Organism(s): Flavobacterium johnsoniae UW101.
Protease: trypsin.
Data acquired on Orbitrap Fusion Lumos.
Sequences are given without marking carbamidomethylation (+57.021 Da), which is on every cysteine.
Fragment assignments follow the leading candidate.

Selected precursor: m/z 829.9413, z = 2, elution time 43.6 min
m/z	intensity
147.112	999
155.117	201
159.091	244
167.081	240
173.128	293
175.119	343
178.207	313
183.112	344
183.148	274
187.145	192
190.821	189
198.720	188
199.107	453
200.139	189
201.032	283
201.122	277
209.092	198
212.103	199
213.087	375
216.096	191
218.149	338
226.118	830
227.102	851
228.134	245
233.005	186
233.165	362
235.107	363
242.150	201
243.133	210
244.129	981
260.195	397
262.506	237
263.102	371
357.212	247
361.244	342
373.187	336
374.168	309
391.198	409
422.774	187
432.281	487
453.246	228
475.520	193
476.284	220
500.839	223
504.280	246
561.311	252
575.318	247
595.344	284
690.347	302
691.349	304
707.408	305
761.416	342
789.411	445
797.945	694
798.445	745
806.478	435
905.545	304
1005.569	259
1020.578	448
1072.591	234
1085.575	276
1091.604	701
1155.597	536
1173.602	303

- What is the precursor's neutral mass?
  The neutral mass is 1657.868 Da, from (m/z − 1.00728) × 2.

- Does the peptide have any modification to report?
  Yes, list oxidation on M8.

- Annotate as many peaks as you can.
  147.112 (y1+) | 260.195 (y2+) | 361.244 (y3+) | 432.281 (y4+) | 595.344 (y5+) | 1155.597 (y10+) | 244.129 (b2+) | 391.198 (b3+) | 504.280 (b4+) | 575.318 (b5+) | 690.347 (b6+) | 789.411 (b7+) | 806.478 (y7-CH4SO+) | 905.545 (y8-CH4SO+) | 1091.604 (y10-CH4SO+) | 226.118 (b2-H2O+) | 227.102 (b2-NH3+) | 373.187 (b3-H2O+) | 374.168 (b3-NH3+) | 691.349 (b12-H2O++) | 476.284 (a4+) | 761.416 (a7+) | 797.945 (precursor-CH4SO++) | 798.445 (precursor-CH4SO++ isotope)

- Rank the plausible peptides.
  KDFLADVM[+15.9949]KYATIK 99%

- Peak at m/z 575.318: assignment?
  m/z 575.318, ion b5+, the first 5 residues (KDFLA), charge 1+.

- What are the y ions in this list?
  y1, y2, y3, y4, y5 and y10.